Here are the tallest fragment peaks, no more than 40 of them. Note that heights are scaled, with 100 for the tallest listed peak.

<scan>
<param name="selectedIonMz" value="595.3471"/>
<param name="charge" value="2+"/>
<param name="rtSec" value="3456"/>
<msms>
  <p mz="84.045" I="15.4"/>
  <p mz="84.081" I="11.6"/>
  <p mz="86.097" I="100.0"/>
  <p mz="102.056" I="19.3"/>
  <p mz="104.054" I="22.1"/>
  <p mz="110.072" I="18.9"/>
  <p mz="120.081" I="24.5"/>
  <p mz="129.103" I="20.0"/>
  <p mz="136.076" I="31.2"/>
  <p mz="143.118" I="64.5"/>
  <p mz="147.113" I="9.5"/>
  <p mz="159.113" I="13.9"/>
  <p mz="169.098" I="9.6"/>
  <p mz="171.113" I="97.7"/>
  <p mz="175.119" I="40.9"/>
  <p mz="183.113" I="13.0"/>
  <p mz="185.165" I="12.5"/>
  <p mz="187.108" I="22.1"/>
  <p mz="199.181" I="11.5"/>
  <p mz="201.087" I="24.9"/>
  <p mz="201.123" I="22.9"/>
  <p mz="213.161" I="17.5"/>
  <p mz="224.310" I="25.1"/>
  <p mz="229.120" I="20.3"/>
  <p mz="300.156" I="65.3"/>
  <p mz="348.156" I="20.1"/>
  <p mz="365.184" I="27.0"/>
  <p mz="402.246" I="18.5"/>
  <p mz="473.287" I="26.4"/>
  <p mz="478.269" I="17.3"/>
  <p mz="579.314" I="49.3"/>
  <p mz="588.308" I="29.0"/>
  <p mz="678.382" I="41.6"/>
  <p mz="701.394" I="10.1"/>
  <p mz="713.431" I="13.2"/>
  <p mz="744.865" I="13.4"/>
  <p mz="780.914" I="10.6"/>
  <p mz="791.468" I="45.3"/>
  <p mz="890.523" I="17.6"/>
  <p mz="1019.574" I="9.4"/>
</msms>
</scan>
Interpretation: VAEVLVTLW[+31.9898]K
How sure: 90%
Alternatives: n/a
Formula: C56H92N12O16
Calculated mass: 1188.6754 Da
Precursor mass error: +3.5 ppm
Share of listed intensity explained: 67%
Bond coverage: 8 of 9
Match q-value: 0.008
Precursor neutral mass: 1188.680 Da
Assigned peaks:
| m/z | ion |
|---|---|
| 84.045 | immonium E-18 |
| 84.081 | immonium K-17 |
| 86.097 | immonium L/I |
| 102.056 | immonium E |
| 129.103 | y1-18 |
| 143.118 | a2 |
| 147.113 | y1 |
| 171.113 | b2 |
| 183.113 | int VT-18 |
| 185.165 | int VL-28 |
| 201.087 | int AE |
| 201.123 | int VT |
| 213.161 | int VL |
| 229.120 | int EV |
| 300.156 | b3 |
| 348.156 | y2-17 |
| 365.184 | y2 |
| 478.269 | y3 |
| 579.314 | y4 |
| 678.382 | y5 |
| 791.468 | y6 |
| 1019.574 | y8 |

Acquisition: The specimen is from Streptomyces peucetius subsp. caesius. The digestion used trypsin. The peptide ions were fragmented by HCD; the mass spectrometer was Q Exactive HF.